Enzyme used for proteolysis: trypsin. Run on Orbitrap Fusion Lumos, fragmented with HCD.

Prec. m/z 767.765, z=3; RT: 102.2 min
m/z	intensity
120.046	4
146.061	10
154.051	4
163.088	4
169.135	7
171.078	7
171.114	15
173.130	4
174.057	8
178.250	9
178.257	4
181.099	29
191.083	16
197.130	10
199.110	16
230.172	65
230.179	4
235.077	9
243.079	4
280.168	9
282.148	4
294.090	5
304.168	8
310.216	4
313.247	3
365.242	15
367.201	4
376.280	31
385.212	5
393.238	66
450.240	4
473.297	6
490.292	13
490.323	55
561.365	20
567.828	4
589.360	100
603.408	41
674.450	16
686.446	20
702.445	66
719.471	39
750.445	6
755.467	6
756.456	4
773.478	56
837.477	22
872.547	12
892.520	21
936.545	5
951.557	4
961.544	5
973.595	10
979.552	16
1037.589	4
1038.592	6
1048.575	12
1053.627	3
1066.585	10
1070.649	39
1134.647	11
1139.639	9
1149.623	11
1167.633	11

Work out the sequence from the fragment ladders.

The 3+ precursor ion, m/z 767.765, has neutral mass 2300.273 Da.

y series from the C-terminal end, starting value H2O + H+ (19.018):
y1 376.280: +357.262 = K(+229.16)
y2 490.323: +114.043 = N
y3 603.408: +113.085 = L/I
y4 750.445: +147.037 = M(+15.99)
y5 837.477: +87.032 = S
y6 936.545: +99.068 = V
y7 1037.589: +101.044 = T
y8 1134.647: +97.058 = P
Going from the last y ion to the whole peptide (MH+): 1166.63 = residues left unassigned

Take a proton (1.007) as the start and read the b series from the N-terminus:
b1 393.238: +392.231 = Y with the terminal +229.16
b2 490.292: +97.054 = P
b3 589.360: +99.068 = V
b4 702.445: +113.085 = L/I
b5 892.520: +190.075 = W(+3.99)
b6 979.552: +87.032 = S
b7 1066.585: +87.033 = S
b8 1167.633: +101.048 = T

Matched to [TMT6plex]-YPVIW[Trp->Kynurenin]SSTPTVSM[Oxidation]LNK[TMT6plex], 2300.249 Da calc. The mass differences alone cannot distinguish L from I.

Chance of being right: 0.90
Annotated peaks: 589.360 b3 | 393.238 b1 | 702.445 b4 | 230.172 whole tag | 773.478 y5-CH4SO | 490.323 y2 | 603.408 y3 | 1070.649 y8-CH4SO | 376.280 y1 | 181.099 TP-H2O internal | 837.477 y5 | 892.520 b5 | 686.446 y4-CH4SO | 561.365 a3 | 979.552 b6 | 199.110 TP internal | 674.450 a4 | 365.242 a1 | 171.114 TP-CO internal | 490.292 b2 | 872.547 y6-CH4SO | 1048.575 b7-H2O | 1149.623 b8-H2O | 1167.633 b8 | 1134.647 y8 | 1066.585 b7 | 197.130 PV internal | 973.595 y7-CH4SO | 235.077 SM[Oxidation] internal | 1139.639 a8 | 304.168 IW[Trp->Kynurenin] internal | 169.135 PV-CO internal | 473.297 y2-NH3 | 750.445 y4 | 1038.592 a7 | 961.544 b6-H2O | 936.545 y6 | 385.212 PTVS internal | 567.828 y8++ | 1037.589 y7 | 310.216 PVI internal | 951.557 a6